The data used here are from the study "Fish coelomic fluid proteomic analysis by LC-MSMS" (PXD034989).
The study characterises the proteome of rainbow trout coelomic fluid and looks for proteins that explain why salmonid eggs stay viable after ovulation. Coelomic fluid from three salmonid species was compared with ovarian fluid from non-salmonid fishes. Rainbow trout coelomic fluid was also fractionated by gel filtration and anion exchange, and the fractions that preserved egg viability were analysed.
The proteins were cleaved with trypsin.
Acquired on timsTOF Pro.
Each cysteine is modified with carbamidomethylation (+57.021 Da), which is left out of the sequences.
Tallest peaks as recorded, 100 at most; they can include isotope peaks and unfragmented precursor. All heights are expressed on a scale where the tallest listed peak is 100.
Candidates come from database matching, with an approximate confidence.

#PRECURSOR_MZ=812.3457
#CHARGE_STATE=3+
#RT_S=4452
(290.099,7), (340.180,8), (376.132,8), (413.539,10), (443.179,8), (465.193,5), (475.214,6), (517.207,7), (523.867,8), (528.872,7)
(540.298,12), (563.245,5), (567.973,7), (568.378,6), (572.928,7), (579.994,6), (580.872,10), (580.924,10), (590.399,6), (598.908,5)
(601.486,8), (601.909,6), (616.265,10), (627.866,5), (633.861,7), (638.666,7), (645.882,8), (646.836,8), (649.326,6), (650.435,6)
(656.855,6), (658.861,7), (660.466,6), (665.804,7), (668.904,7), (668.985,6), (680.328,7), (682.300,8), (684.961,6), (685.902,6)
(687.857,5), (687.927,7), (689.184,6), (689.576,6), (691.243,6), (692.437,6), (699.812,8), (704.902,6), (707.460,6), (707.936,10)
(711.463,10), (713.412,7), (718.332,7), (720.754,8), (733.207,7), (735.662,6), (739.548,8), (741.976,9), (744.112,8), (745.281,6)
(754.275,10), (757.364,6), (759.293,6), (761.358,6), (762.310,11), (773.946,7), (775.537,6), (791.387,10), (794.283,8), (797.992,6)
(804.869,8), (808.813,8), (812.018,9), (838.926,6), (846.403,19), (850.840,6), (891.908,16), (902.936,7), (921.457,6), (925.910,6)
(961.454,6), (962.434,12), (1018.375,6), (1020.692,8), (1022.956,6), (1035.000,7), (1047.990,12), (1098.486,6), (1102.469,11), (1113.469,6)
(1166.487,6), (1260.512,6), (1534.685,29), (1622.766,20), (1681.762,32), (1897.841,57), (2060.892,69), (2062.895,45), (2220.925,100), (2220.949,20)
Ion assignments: int TYHD 517.207, b6 754.275, y7 846.403, y15^2 891.908, y8 961.454, y9 1098.486, y18-NH3^2 1102.469, y13 1534.685, y14 1681.762, y16 1897.841, y17 2060.892, y18 2220.925
Potential peptides: {"DVCYDTFTATYHDVGAEWER": "90%"}
PTMs: only the fixed ones; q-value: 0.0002; Source protein: Fibronectin (FN1, A0A673ZZM6); Neutral mass: 2434.015 Da; Order taken from the database: D1-V2, T8-Y11, V14-R20